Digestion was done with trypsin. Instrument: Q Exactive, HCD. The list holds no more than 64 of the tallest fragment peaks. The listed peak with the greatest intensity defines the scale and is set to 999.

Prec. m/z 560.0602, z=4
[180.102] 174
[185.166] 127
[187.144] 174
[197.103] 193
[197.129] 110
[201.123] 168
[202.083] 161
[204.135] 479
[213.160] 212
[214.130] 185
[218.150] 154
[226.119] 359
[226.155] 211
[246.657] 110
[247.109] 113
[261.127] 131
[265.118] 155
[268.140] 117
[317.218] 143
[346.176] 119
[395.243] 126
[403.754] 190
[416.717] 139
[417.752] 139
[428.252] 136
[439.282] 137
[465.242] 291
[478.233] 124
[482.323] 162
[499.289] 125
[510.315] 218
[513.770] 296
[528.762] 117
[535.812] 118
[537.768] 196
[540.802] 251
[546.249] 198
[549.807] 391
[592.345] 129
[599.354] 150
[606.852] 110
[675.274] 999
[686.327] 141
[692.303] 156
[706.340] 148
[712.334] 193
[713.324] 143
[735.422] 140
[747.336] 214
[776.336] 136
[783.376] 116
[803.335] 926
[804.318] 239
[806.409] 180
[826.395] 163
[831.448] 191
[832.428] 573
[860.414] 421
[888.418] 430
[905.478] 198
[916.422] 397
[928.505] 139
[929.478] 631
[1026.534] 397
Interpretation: GRPKAPQVYTIPPPKEQ[+0.9840]MAK
Reliability: 95%
Elemental formula: C101H165N27O28S
Matched intensity: 34%
Backbone bonds with an ion: 12 of 19
Neutral mass: 2236.212 Da
Order taken from the database: G1-R2, P3-K4, P6-Q7, P14-E16, Q17-M18, A19-K20
Fragment assignments: 197.103 = b2-NH3; 201.123 = y2-NH3; 214.130 = b2; 218.150 = y2; 246.657 = b5-H2O 2+; 416.717 = y7 2+; 417.752 = b8 2+; 439.282 = b4; 465.242 = y8 2+; 478.233 = y4; 482.323 = a5; 499.289 = b9 2+; 510.315 = b5; 513.770 = y9 2+; 540.802 = b10-H2O 2+; 549.807 = b10 2+; 712.334 = internal-PPKEQ[+0.9840]M; 735.422 = b7; 832.428 = y7; 929.478 = y8; 1026.534 = y9